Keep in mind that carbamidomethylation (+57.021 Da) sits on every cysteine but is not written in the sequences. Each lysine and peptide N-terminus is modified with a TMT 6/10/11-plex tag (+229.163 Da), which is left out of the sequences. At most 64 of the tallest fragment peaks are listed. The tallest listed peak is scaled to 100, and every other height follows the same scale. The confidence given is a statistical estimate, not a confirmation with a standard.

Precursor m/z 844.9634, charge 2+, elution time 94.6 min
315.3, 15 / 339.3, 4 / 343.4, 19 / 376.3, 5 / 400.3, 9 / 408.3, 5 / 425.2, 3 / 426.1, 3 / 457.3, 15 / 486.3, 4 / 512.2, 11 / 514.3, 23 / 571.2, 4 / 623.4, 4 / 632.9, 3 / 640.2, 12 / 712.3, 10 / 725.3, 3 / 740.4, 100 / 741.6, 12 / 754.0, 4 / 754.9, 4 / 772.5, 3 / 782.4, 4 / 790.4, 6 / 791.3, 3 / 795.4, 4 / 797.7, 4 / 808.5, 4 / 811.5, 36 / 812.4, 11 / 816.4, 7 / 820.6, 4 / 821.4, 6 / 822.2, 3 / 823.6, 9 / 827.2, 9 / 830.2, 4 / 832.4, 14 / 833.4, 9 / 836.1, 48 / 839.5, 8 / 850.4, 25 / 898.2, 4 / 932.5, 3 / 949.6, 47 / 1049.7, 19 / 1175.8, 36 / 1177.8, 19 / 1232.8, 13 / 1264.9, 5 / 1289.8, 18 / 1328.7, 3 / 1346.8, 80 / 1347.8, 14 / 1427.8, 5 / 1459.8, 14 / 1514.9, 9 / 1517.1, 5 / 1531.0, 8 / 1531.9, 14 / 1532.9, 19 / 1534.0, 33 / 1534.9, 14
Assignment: IGGGPEVPLQSYSR (0.99)
Calculated mass: 1687.9096 Da
Precursor error: +1.6 ppm
Matched intensity: 69%
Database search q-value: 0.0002
Protein: E3 ubiquitin-protein ligase (PAPYR_5673, A0ABQ8UGX6)
Location: 5334-5347
Organism: Paratrimastix pyriformis
Precursor neutral mass: 1687.912 Da
Order not shown by the fragments: P5-E6, P8-L9
Interpreted peaks:
315.3, 15 [a1] / 339.3, 4 [?] / 343.4, 19 [b1] / 376.3, 5 [?] / 400.3, 9 [b2] / 408.3, 5 [y3-NH3] / 425.2, 3 [y3] / 426.1, 3 [y7++] / 457.3, 15 [b3] / 486.3, 4 [?] / 512.2, 11 [y4] / 514.3, 23 [b4] / 571.2, 4 [?] / 623.4, 4 [y5-NH3] / 632.9, 3 [?] / 640.2, 12 [y5] / 712.3, 10 [?] / 725.3, 3 [?] / 740.4, 100 [b6] / 741.6, 12 [b6 isotope] / 754.0, 4 [?] / 754.9, 4 [?] / 772.5, 3 [?] / 782.4, 4 [?] / 790.4, 6 [?] / 791.3, 3 [?] / 795.4, 4 [?] / 797.7, 4 [?] / 808.5, 4 [?] / 811.5, 36 [?] / 812.4, 11 [?] / 816.4, 7 [?] / 820.6, 4 [?] / 821.4, 6 [?] / 822.2, 3 [?] / 823.6, 9 [?] / 827.2, 9 [?] / 830.2, 4 [?] / 832.4, 14 [y7-H2O] / 833.4, 9 [y7-H2O isotope] / 836.1, 48 [precursor-H2O++] / 839.5, 8 [b7] / 850.4, 25 [y7] / 898.2, 4 [?] / 932.5, 3 [y8-NH3] / 949.6, 47 [y8] / 1049.7, 19 [b9] / 1175.8, 36 [y10] / 1177.8, 19 [b10] / 1232.8, 13 [y11] / 1264.9, 5 [b11] / 1289.8, 18 [y12] / 1328.7, 3 [y13-H2O] / 1346.8, 80 [y13] / 1347.8, 14 [y13 isotope] / 1427.8, 5 [b12] / 1459.8, 14 [?] / 1514.9, 9 [b13] / 1517.1, 5 [?] / 1531.0, 8 [?] / 1531.9, 14 [?] / 1532.9, 19 [?] / 1534.0, 33 [?] / 1534.9, 14 [?]

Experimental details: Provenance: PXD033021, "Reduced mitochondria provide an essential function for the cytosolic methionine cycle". The sample comes from Paratrimastix pyriformis. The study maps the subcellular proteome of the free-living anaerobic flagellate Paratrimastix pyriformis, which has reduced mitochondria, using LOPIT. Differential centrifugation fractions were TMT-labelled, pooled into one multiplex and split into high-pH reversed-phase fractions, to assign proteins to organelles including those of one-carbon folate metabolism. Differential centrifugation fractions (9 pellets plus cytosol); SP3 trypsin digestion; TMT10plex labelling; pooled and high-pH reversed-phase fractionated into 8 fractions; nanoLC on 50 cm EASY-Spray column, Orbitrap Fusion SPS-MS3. The sample: material: cells; tmt channels: differential centrifugation subcellular fractions (LOPIT). The digesting enzyme was trypsin. Data were collected with CID fragmentation on Orbitrap Fusion. Fragments were measured at unit resolution, so match them within 0.5 m/z.